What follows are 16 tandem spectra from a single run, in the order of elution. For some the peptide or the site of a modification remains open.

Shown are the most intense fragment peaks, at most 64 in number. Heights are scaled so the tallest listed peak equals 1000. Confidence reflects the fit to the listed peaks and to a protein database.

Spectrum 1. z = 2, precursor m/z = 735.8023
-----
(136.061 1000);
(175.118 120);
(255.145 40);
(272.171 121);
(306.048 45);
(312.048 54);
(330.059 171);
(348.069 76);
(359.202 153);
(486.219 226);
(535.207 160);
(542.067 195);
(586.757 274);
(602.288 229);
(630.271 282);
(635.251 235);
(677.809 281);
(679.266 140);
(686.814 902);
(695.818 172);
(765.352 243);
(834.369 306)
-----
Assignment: LSGGSHS(ph)YGGESPR
Probability correct: 99%
Theoretical neutral mass: 1469.5936 Da
Error: -2.4 ppm
Explained intensity: 59%
Source protein: Rap guanine nucleotide exchange factor 1 (RAPGEF1, Q13905)
Ions assigned:
  175.118 y1
  255.145 y2-NH3
  272.171 y2
  359.202 y3
  486.219 y9-H3PO4²⁺
  535.207 y9²⁺
  586.757 y12-H3PO4²⁺
  602.288 y6
  630.271 y13-H3PO4²⁺
  679.266 y13²⁺
  686.814 precursor-H3PO4²⁺
  765.352 y7
  834.369 y8-H3PO4

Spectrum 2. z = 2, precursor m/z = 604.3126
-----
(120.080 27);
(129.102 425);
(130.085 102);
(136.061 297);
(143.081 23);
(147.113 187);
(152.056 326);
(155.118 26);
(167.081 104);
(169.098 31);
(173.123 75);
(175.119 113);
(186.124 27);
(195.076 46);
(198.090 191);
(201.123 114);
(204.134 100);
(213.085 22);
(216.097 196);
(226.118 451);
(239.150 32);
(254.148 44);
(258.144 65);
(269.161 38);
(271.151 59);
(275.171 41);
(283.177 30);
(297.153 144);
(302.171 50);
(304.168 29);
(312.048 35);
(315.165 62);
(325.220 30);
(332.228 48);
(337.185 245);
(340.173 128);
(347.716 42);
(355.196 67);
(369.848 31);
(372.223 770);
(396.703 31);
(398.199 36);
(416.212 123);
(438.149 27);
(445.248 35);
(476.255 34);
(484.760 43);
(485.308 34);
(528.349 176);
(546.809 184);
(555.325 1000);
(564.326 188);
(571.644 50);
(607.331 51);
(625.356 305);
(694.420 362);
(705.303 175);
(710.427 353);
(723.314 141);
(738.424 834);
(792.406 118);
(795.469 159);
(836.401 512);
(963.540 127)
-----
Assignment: RNS(ph)LTALPQK
Probability correct: 98%
Theoretical neutral mass: 1206.6122 Da
Error: -1.3 ppm
Explained intensity: 52%
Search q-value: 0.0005
Source protein: Transforming growth factor beta activator LRRC33 (NRROS, Q86YC3)
Ions assigned:
  129.102 y1-H2O
  130.085 y1-NH3
  147.113 y1
  226.118 int(PQ)
  258.144 y2-NH3
  271.151 b2
  275.171 y2
  340.173 b3-H3PO4
  355.196 y3-NH3
  372.223 y3
  438.149 b3
  485.308 y4
  555.325 precursor-H3PO4²⁺
  705.303 b6-H2O
  723.314 b6
  738.424 b7-H3PO4
  836.401 b7
  963.540 b9-H3PO4

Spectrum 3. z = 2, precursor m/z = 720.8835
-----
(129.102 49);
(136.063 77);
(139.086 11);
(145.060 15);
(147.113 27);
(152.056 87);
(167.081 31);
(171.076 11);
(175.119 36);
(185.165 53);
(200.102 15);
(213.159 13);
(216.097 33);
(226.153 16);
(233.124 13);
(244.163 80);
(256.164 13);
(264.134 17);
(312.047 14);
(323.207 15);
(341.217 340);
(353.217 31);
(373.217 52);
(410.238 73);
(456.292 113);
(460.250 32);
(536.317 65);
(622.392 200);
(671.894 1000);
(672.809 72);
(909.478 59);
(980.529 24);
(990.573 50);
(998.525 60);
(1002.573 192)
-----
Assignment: VISRPPPSVS(ph)PPK
Probability correct: 95%
Theoretical neutral mass: 1439.7538 Da
Error: -0.9 ppm
Explained intensity: 68%
Source protein: Lysine-specific demethylase 2B (KDM2B, Q8NHM5)
Ions assigned:
  129.102 y1-H2O
  147.113 y1
  185.165 a2
  213.159 b2
  226.153 y2-H2O
  244.163 y2
  323.207 y3-H2O
  341.217 y3
  410.238 y4-H3PO4
  456.292 b4
  536.317 b5-NH3
  671.894 precursor-H3PO4²⁺
  1002.573 b10-H3PO4

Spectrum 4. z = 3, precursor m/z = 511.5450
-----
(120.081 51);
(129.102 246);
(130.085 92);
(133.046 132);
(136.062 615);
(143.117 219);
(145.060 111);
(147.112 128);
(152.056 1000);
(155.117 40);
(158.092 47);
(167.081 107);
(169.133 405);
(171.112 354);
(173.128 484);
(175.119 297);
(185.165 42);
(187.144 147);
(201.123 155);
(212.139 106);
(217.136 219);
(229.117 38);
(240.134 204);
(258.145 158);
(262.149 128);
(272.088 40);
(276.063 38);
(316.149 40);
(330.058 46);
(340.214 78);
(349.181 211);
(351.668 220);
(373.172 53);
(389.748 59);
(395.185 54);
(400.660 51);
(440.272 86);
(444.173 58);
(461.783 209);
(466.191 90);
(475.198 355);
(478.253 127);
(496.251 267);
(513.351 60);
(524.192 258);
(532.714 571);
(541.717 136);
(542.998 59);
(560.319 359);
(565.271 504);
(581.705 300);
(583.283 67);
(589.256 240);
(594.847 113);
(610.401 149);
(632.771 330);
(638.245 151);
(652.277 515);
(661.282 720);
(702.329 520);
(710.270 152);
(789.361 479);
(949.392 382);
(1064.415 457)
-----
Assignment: LGSLDC(cam)SHS(ph)FSSR
Probability correct: 99%
Theoretical neutral mass: 1531.6127 Da
Error: +0.3 ppm
Explained intensity: 61%
Source protein: Trinucleotide repeat-containing gene 6A protein (TNRC6A, Q8NDV7)
Ions assigned:
  120.081 imm F
  143.117 a2
  145.060 int(GS)
  158.092 y1-NH3
  171.112 b2
  173.128 int(SL-CO)
  175.119 y1
  201.123 int(SL)
  229.117 int(LD)
  240.134 b3-H2O
  258.145 b3
  262.149 y2
  276.063 int(DC(cam))
  316.149 int(SLD)
  349.181 y3
  351.668 y6-H3PO4²⁺
  373.172 int(GSLD)
  395.185 y7-H3PO4²⁺
  400.660 y6²⁺
  444.173 y7²⁺
  475.198 y8-H3PO4²⁺
  496.251 y4
  524.192 y8²⁺
  532.714 y9-H3PO4²⁺
  565.271 y5-H3PO4
  581.705 y9²⁺
  589.256 y10-H3PO4²⁺
  632.771 y11-H3PO4²⁺
  638.245 y10²⁺
  661.282 y12-H3PO4²⁺
  702.329 y6-H3PO4
  710.270 y12²⁺
  789.361 y7-H3PO4
  949.392 y8-H3PO4
  1064.415 y9-H3PO4

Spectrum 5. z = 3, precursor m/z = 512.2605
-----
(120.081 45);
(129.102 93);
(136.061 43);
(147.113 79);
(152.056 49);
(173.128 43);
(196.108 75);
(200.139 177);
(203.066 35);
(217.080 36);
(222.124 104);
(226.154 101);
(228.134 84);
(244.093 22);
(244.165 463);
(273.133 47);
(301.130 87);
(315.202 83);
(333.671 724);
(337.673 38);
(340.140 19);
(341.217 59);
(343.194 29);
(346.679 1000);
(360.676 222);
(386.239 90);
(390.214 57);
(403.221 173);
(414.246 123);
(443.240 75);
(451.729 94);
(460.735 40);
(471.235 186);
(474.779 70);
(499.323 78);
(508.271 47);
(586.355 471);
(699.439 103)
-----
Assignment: HYGITS(ph)PISLAAPK
Probability correct: 85%
Alternative assignments: HYGIT(ph)SPISLAAPK (prob. 10%)
Positional isomers that this scan does not fully resolve.
Theoretical neutral mass: 1533.7592 Da
Error: +0.3 ppm
Explained intensity: 38%
Source protein: Poly(A) polymerase alpha (PAPOLA, P51003)
Ions assigned (best match):
  129.102 y1-H2O
  147.113 y1
  226.154 y2-H2O
  244.165 y2
  273.133 a2
  301.130 b2
  315.202 y3
  340.140 b3-H2O
  341.217 y7-H2O²⁺
  386.239 y4
  443.240 a4
  471.235 b4
  499.323 y5
  586.355 y6
  699.439 y7

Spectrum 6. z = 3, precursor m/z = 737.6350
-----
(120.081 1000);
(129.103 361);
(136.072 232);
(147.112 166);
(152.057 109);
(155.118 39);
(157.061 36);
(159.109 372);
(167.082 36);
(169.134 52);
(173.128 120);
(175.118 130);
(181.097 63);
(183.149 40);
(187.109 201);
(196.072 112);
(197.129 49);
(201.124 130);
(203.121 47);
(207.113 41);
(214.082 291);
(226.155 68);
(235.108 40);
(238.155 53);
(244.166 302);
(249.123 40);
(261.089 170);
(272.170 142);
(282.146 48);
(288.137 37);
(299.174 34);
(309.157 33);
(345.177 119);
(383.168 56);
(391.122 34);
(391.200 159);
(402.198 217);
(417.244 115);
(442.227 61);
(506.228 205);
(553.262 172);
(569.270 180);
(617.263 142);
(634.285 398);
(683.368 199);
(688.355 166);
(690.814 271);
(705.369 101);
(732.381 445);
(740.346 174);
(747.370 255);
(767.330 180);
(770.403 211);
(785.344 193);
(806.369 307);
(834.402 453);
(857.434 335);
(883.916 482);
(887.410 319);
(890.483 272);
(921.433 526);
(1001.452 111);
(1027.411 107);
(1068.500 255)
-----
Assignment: SVASNQS(ph)EMEFSSLQDM(ox)PK
Probability correct: 70%
Alternative assignments: SVAS(ph)NQSEMEFSSLQDM(ox)PK (prob. 25%)
Positional isomers that this scan does not fully resolve.
Source protein: Cell cycle and apoptosis regulator protein 2 (CCAR2, Q8N163)
Ions assigned (best match):
  120.081 imm F
  129.103 y1-H2O
  147.112 y1
  187.109 b2
  226.155 y2-H2O
  244.166 y2
  345.177 b4
  391.200 y3
  442.227 y4-CH4SO
  506.228 y4
  569.270 b6-H2O
  617.263 y5-NH3
  634.285 y5
  683.368 y6-CH4SO
  747.370 y6
  770.403 y7-CH4SO
  785.344 b8-H3PO4
  834.402 y7
  857.434 y8-CH4SO
  921.433 y8
  1068.500 y9

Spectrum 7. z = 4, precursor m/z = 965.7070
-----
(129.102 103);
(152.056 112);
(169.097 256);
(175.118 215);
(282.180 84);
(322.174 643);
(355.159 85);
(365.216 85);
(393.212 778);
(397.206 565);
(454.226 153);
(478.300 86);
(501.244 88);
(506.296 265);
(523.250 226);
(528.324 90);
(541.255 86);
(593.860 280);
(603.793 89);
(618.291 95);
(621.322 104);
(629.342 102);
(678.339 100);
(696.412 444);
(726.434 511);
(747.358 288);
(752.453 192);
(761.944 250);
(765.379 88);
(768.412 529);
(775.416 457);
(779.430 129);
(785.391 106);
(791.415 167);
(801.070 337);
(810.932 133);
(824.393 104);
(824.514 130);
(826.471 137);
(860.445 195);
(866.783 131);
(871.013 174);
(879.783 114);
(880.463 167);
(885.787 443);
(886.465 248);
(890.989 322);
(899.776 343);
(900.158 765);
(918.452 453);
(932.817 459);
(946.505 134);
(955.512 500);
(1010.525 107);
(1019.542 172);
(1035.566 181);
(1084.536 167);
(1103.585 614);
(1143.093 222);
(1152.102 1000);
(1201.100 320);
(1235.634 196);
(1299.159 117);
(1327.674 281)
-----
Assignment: (pyro)-QLPALDGSLMGPES(ph)PPAQEEEAPVS(ph)PHKKPAPQKR
Probability correct: 85%
Alternative assignments: (pyro)-QLPALDGS(ph)LMGPESPPAQEEEAPVS(ph)PHKKPAPQKR (prob. 10%)
Positional isomers that this scan does not fully resolve.
Theoretical neutral mass: 3858.8053 Da
Error: -1.7 ppm
Explained intensity: 60%
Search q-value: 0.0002
Source protein: Protein KRI1 homolog (KRI1, Q8N9T8)
Ions assigned (best match):
  169.097 int(PA)
  175.118 y1
  282.180 int(LPA)
  322.174 b3
  365.216 a4
  393.212 b4
  397.206 int(PALD)
  454.226 int(PALDG)
  478.300 a5
  506.296 b5
  523.250 int(PPAQE)
  528.324 y4
  541.255 int(PALDGS)
  593.860 y10²⁺
  621.322 b6
  678.339 b7
  696.412 y6
  726.434 y13-H3PO4²⁺
  747.358 b8-H2O
  761.944 y14-H3PO4²⁺
  765.379 b8
  775.416 y13²⁺
  801.070 y21³⁺
  810.932 y14²⁺
  824.514 y7
  826.471 y15-H3PO4²⁺
  860.445 b9-H2O
  890.989 y16-H3PO4²⁺
  955.512 y17-H3PO4²⁺
  1019.542 y18-H3PO4²⁺
  1103.585 y20-H3PO4²⁺
  1152.102 y21-H3PO4²⁺
  1201.100 y21²⁺

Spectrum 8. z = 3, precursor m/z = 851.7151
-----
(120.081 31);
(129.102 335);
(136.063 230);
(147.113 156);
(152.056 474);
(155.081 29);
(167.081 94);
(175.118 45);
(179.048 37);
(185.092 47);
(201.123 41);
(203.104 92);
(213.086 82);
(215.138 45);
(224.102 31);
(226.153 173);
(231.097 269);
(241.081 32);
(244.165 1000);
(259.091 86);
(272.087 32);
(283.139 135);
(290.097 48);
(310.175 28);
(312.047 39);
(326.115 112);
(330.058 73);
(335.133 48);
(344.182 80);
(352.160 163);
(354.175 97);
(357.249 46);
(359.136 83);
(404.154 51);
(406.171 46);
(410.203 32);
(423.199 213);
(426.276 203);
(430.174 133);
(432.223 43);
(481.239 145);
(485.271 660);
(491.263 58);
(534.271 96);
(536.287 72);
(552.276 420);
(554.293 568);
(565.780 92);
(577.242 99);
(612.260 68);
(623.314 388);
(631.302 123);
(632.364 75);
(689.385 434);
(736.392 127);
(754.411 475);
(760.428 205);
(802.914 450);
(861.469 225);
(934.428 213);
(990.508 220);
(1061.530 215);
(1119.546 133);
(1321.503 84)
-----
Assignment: S(ph)FSKEELMSSDLEETAGSTSIPK
Probability correct: 90%
Alternative assignments: SFS(ph)KEELMSSDLEETAGSTSIPK (prob. 5%)
Positional isomers that this scan does not fully resolve.
Theoretical neutral mass: 2552.1241 Da
Error: -0.2 ppm
Explained intensity: 35%
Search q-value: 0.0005
Source protein: Nucleolar protein 56 (NOP56, O00567)
Ions assigned (best match):
  120.081 imm F
  129.102 y1-H2O
  147.113 y1
  226.153 y2-H2O
  244.165 y2
  272.087 int(SSD-H2O)
  290.097 int(SSD)
  357.249 y3
  426.276 y4-H2O
  432.223 b4-H3PO4
  612.260 b11-H3PO4²⁺
  632.364 y6
  689.385 y7
  760.428 y8
  861.469 y9
  934.428 b8-H3PO4
  990.508 y10
  1119.546 y11
  1321.503 b11

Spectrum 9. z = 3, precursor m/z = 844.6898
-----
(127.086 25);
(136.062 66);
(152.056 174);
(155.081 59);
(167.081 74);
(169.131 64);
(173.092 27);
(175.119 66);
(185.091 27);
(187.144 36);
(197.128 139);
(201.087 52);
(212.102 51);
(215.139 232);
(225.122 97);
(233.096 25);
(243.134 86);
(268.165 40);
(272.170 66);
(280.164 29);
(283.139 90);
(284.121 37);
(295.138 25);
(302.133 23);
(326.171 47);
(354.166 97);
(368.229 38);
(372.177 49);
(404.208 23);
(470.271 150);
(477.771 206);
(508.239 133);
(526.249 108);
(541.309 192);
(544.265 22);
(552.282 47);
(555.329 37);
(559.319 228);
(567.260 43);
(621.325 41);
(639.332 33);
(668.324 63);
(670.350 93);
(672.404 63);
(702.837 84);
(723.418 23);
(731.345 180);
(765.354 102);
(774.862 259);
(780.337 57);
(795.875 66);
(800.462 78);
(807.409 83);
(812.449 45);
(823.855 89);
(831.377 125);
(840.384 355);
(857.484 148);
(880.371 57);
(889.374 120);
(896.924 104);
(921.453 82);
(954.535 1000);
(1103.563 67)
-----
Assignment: ELEATIMSGS(ph)TMS(ph)LNHEAPTPR
Probability correct: 85%
Alternative assignments: ELEATIMS(ph)GSTMS(ph)LNHEAPTPR (prob. 10%)
Positional isomers that this scan does not fully resolve.
Theoretical neutral mass: 2531.0475 Da
Error: +0.0 ppm
Explained intensity: 30%
Source protein: Isoform 2 of Glutamate receptor-interacting protein 1 (GRIP1, Q9Y3R0-2)
Ions assigned (best match):
  175.119 y1
  215.139 a2
  225.122 b2-H2O
  243.134 b2
  272.170 y2
  302.133 int(EAT)
  354.166 b3-H2O
  372.177 b3
  404.208 y7²⁺
  470.271 y4
  526.249 b5-H2O
  541.309 y5
  544.265 b5
  552.282 y10-H3PO4²⁺
  639.332 b6-H2O
  668.324 y12-H3PO4²⁺
  670.350 y6
  780.337 y14-H3PO4²⁺
  807.409 y7
  823.855 y15-H3PO4²⁺
  889.374 y16-H3PO4²⁺
  921.453 y8
  1103.563 y10-H3PO4

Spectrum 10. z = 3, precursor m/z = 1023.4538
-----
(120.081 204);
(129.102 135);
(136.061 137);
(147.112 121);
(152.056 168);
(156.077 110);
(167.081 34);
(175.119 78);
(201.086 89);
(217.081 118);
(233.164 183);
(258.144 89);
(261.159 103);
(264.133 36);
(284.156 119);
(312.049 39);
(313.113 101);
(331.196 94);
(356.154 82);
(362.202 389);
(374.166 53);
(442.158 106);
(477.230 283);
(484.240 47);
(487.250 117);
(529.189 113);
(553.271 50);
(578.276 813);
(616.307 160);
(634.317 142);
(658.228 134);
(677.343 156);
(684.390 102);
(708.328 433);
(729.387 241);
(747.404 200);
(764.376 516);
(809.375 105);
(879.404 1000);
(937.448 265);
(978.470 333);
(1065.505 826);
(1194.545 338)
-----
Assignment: LFSGTQISTIAESEDS(ph)QESVDSVTDSQK
Probability correct: 35%
Alternative assignments: LFSGTQISTIAES(ph)EDSQESVDSVTDSQK (prob. 30%); LFSGTQIST(ph)IAESEDSQESVDSVTDSQK (prob. 15%); LFSGTQIS(ph)TIAESEDSQESVDSVTDSQK (prob. 10%)
Positional isomers that this scan does not fully resolve.
Ions assigned (best match):
  120.081 imm F
  129.102 y1-H2O
  147.112 y1
  201.086 int(AE)
  217.081 int(ES)
  233.164 a2
  258.144 y2-NH3
  261.159 b2
  362.202 y3
  374.166 int(SGTQ)
  477.230 y4
  578.276 y5
  616.307 b6-H2O
  634.317 b6
  677.343 y6
  729.387 b7-H2O
  747.404 b7
  764.376 y7
  879.404 y8
  978.470 y9
  1065.505 y10
  1194.545 y11

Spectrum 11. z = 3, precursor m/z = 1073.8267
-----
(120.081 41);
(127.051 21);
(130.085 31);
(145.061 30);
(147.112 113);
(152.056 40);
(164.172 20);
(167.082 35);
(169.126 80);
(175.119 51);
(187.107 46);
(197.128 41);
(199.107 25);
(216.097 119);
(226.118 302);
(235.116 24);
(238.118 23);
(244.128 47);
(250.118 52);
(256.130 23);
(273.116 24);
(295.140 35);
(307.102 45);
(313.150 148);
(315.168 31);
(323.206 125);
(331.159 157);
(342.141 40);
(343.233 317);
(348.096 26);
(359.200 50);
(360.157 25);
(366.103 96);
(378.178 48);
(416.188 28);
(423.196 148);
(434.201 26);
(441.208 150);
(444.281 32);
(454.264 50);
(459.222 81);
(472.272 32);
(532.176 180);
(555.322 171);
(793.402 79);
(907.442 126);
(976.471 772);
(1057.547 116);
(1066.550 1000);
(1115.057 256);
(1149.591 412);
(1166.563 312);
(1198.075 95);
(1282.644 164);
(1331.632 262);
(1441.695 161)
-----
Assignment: GSVSQPST(ph)PS(ph)PPKPTGIFQTSANSSFEPVK
Probability correct: 75%
Alternative assignments: GSVSQPS(ph)TPS(ph)PPKPTGIFQTSANSSFEPVK (prob. 5%); other (prob. 20%)
Positional isomers that this scan does not fully resolve.
Source protein: Protein transport protein Sec16A (SEC16A, O15027)
Ions assigned (best match):
  120.081 imm F
  127.051 b2-H2O
  130.085 y1-NH3
  145.061 b2
  147.112 y1
  187.107 int(SV)
  197.128 int(PV)
  199.107 int(PT)
  216.097 int(SQ)
  226.118 b3-H2O
  238.118 int(PTG-H2O)
  244.128 b3
  256.130 int(PTG)
  273.116 int(SAN)
  313.150 b4-H2O
  323.206 int(PPK)
  331.159 b4
  343.233 y3
  348.096 int(PST(ph)-H2O)
  366.103 int(PST(ph))
  441.208 b5-H2O
  454.264 y4-H2O
  459.222 b5
  472.272 y4
  793.402 y7
  907.442 y8
  1057.547 y20-H2O²⁺
  1066.550 y20²⁺
  1149.591 y22-H3PO4²⁺
  1166.563 y11
  1441.695 y13

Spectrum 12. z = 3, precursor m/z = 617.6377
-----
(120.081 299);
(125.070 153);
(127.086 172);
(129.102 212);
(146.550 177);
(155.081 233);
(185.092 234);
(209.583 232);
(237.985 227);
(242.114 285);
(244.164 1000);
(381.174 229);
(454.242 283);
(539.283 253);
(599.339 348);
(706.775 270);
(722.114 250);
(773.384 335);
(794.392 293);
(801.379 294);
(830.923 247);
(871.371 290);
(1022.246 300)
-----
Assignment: GPSPSLLNTIS(ph)LDTMPK
Probability correct: 50%
Alternative assignments: GPSPSLLNTISLDT(ph)MPK (prob. 40%)
Positional isomers that this scan does not fully resolve.
Source protein: Microtubule-associated serine/threonine-protein kinase 3 (MAST3, O60307)
Ions assigned (best match):
  127.086 a2
  129.102 y1-H2O
  155.081 b2
  242.114 b3
  244.164 y2
  539.283 b6
  773.384 y7-H3PO4
  871.371 y7

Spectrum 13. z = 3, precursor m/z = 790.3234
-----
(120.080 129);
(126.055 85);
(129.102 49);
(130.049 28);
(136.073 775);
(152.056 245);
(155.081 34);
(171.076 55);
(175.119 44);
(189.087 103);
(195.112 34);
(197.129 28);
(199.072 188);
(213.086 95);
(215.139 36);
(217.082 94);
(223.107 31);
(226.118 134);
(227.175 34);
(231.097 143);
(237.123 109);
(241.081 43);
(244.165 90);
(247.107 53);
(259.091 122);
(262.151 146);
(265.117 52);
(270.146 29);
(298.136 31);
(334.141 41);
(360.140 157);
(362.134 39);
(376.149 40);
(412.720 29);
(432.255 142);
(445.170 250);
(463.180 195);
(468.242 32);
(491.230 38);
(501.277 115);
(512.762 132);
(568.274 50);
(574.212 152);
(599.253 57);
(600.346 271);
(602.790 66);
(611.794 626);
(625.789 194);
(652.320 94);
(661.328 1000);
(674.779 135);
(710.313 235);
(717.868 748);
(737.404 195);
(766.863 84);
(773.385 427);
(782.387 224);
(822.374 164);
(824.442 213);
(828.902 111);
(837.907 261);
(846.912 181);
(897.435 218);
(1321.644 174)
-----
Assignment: ESYTEEIVS(ph)EAESHVS(ph)GISR
Probability correct: 98%
Theoretical neutral mass: 2367.9509 Da
Error: -1.1 ppm
Explained intensity: 32%
Source protein: Deoxynucleotidyltransferase terminal-interacting protein 2 (DNTTIP2, Q5QJE6)
Ions assigned:
  136.073 imm Y
  175.119 y1
  189.087 a2
  199.072 b2-H2O
  217.082 b2
  262.151 y2
  360.140 int(TEE)
  362.134 b3-H2O
  412.720 y8-H3PO4²⁺
  432.255 y4
  463.180 b4-H2O
  501.277 y5-H3PO4
  512.762 y10-H3PO4²⁺
  599.253 y5
  600.346 y6-H3PO4
  710.313 y13-H3PO4²⁺
  737.404 y7-H3PO4
  766.863 y14-H3PO4²⁺
  824.442 y8-H3PO4

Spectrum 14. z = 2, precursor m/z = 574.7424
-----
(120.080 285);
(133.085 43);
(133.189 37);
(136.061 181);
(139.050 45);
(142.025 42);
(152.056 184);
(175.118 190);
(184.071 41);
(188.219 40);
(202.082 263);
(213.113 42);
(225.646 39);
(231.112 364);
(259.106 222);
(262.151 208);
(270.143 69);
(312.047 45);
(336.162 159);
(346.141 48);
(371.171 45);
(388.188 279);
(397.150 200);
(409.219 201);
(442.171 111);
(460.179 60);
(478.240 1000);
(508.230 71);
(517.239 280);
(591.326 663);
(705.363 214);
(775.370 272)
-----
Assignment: (pyro)-QFSNIS(ph)FSR
Probability correct: 99%
Theoretical neutral mass: 1147.4699 Da
Error: +0.3 ppm
Explained intensity: 65%
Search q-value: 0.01
Source protein: Trinucleotide repeat-containing gene 6A protein (TNRC6A, Q8NDV7)
Ions assigned:
  120.080 imm F
  175.118 y1
  184.071 int(SN-H2O)
  202.082 int(SN)
  231.112 a2
  259.106 b2
  262.151 y2
  346.141 b3
  409.219 y3
  442.171 b4-H2O
  460.179 b4
  478.240 y4-H3PO4
  591.326 y5-H3PO4
  705.363 y6-H3PO4

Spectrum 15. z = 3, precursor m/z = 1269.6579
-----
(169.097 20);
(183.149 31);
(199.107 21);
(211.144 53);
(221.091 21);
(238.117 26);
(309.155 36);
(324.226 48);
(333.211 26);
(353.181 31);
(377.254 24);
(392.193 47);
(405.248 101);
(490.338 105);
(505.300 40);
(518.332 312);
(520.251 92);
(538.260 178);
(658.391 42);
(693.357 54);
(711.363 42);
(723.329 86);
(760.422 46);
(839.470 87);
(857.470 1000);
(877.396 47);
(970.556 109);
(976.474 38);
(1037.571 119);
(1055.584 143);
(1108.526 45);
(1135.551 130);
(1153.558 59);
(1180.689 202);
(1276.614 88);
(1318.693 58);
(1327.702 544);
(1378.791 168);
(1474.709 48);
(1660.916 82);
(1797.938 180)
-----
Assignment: AS(ph)PATQPPPLLPPSATGPDATVGGPAPTPLLPPSATASVK
Probability correct: 70%
Alternative assignments: ASPAT(ph)QPPPLLPPSATGPDATVGGPAPTPLLPPSATASVK (prob. 20%)
Positional isomers that this scan does not fully resolve.
Source protein: KH domain-containing, RNA-binding, signal transduction-associated protein 1 (KHDRBS1, Q07666)
Ions assigned (best match):
  169.097 int(PA)
  183.149 int(PL-CO)
  199.107 int(PT)
  211.144 int(PL)
  238.117 b3-H3PO4
  309.155 b4-H3PO4
  324.226 int(PLL)
  333.211 y3
  353.181 int(PPSA)
  405.248 int(PPPL)
  505.300 y5
  518.332 int(PPPLL)
  538.260 b6-H3PO4
  760.422 y8
  839.470 y9-H2O
  857.470 y9
  970.556 y10
  1055.584 b11-H3PO4
  1135.551 b11-H2O
  1153.558 b11
  1180.689 y12
  1318.693 y29-H2O²⁺
  1327.702 y29²⁺
  1378.791 y14
  1660.916 y18

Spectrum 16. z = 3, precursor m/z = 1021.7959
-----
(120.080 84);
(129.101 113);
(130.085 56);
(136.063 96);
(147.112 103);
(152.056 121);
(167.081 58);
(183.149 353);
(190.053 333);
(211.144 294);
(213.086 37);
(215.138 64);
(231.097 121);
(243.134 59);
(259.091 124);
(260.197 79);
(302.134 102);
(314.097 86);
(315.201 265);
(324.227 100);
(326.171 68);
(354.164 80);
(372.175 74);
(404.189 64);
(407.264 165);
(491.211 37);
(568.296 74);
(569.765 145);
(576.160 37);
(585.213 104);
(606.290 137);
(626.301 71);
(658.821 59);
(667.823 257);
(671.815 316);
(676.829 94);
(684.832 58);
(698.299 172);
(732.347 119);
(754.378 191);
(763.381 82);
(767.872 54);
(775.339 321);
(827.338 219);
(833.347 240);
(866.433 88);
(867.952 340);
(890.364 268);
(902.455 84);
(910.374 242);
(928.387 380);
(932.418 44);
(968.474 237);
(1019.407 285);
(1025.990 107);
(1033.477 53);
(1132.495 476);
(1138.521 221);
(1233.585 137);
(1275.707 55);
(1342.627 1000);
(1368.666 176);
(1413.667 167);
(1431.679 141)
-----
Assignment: (ac)-S(ph)DKDDIETPLLTEAAPILEDGNC(cam)EPAK
Probability correct: 95%
Theoretical neutral mass: 3062.3679 Da
Error: -0.7 ppm
Explained intensity: 58%
Source protein: Protein FAM114A2 (FAM114A2, Q9NRY5)
Ions assigned:
  129.101 y1-H2O
  130.085 y1-NH3
  147.112 y1
  183.149 int(PL-CO)
  211.144 int(PL)
  213.086 int(ET-H2O)
  215.138 int(LT)
  231.097 int(ET)
  243.134 int(IE)
  302.134 int(TEA)
  315.201 y3
  324.227 int(PLL)
  568.296 int(PILED)
  569.765 b10-H3PO4²⁺
  585.213 b5-H3PO4
  626.301 b11-H3PO4²⁺
  671.815 y12²⁺
  676.829 b12-H3PO4²⁺
  698.299 b6-H3PO4
  775.339 y7
  827.338 b7-H3PO4
  890.364 y8
  928.387 b8-H3PO4
  1019.407 y9
  1132.495 y10
  1138.521 b10-H3PO4
  1342.627 y12
  1413.667 y13

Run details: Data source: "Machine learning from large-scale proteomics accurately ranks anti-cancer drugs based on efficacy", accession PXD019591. The sample under study is from Homo sapiens. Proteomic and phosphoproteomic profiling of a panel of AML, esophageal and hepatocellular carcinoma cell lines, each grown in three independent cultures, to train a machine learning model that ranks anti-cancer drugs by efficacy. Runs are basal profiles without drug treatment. The digesting enzyme was trypsin. These spectra were measured on Q Exactive Plus.